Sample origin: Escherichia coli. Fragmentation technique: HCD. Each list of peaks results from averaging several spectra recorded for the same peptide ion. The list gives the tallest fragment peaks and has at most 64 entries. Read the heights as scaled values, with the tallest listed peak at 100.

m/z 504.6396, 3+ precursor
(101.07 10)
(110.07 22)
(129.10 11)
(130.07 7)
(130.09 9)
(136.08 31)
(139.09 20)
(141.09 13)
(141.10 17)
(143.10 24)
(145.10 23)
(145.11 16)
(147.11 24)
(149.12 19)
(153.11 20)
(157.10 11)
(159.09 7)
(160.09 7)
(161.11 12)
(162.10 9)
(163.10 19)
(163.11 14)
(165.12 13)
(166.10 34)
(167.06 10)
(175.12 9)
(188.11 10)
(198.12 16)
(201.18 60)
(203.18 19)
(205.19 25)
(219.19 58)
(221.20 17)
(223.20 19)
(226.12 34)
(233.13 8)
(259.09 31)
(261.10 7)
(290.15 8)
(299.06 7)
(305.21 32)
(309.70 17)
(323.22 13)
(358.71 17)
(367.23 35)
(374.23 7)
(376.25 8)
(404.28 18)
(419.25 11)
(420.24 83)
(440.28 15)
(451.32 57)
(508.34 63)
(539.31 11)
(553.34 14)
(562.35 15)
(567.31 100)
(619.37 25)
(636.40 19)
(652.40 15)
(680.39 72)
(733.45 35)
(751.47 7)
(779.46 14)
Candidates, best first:
#1 [+304.2054]-N[+0.9840]FLVPQGK[+304.2054], almost certain
Matched intensity: 42%
Order not shown by the fragments: none
Explained peaks:
(101.07 10) immonium Q
(110.07 22) n/a
(129.10 11) n/a
(130.07 7) n/a
(130.09 9) n/a
(136.08 31) n/a
(139.09 20) n/a
(141.09 13) n/a
(141.10 17) n/a
(143.10 24) n/a
(145.10 23) n/a
(145.11 16) n/a
(147.11 24) n/a
(149.12 19) n/a
(153.11 20) n/a
(157.10 11) n/a
(159.09 7) n/a
(160.09 7) n/a
(161.11 12) n/a
(162.10 9) n/a
(163.10 19) n/a
(163.11 14) n/a
(165.12 13) n/a
(166.10 34) n/a
(167.06 10) n/a
(175.12 9) n/a
(188.11 10) n/a
(198.12 16) n/a
(201.18 60) n/a
(203.18 19) n/a
(205.19 25) n/a
(219.19 58) n/a
(221.20 17) n/a
(223.20 19) n/a
(226.12 34) n/a
(233.13 8) n/a
(259.09 31) n/a
(261.10 7) n/a
(290.15 8) n/a
(299.06 7) n/a
(305.21 32) cleaved tag
(309.70 17) n/a
(323.22 13) n/a
(358.71 17) y4-NH3 2+
(367.23 35) y4 2+
(374.23 7) n/a
(376.25 8) n/a
(404.28 18) n/a
(419.25 11) n/a
(420.24 83) b1
(440.28 15) n/a
(451.32 57) y1
(508.34 63) y2
(539.31 11) a2
(553.34 14) n/a
(562.35 15) n/a
(567.31 100) b2
(619.37 25) y3-NH3
(636.40 19) y3
(652.40 15) a3
(680.39 72) b3
(733.45 35) y4
(751.47 7) a4
(779.46 14) b4